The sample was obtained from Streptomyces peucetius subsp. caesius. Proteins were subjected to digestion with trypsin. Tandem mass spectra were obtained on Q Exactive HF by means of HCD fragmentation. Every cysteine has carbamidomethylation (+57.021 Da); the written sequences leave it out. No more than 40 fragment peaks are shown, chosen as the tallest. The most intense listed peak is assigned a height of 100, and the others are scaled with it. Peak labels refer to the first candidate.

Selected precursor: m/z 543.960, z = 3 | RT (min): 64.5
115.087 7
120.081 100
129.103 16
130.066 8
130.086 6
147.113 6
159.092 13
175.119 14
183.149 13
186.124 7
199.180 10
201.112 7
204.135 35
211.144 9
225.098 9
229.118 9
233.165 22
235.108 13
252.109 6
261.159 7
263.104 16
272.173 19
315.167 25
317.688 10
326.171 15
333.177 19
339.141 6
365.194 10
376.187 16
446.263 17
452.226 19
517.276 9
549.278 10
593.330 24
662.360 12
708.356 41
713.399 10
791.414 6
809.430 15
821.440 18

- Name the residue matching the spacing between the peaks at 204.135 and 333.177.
  Taking the difference yields 129.042, in agreement with glutamate (E), residue mass 129.043.

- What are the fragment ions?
  y1 147.11, y2 204.14, y3 333.18, y4 446.26, y5 593.33, y6 708.36, y7 821.44, b3 365.19, b4 452.23, b5 549.28, b6 662.36, b7 809.43, y1-H2O 129.10, y1-NH3 130.09, y2-H2O 186.12, y3-H2O 315.17, b7-H2O 791.41, internal PL-CO 183.15, internal PL 211.14, internal HS 225.10, internal LD 229.12, internal LF-CO 233.17, internal DF-CO 235.11, internal NH 252.11, internal LF 261.16, internal DF 263.10, internal NHS 339.14, internal FLD 376.19, F immonium 120.08

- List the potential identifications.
  LNHSPLFLDFLEGK
Confidence: 0.99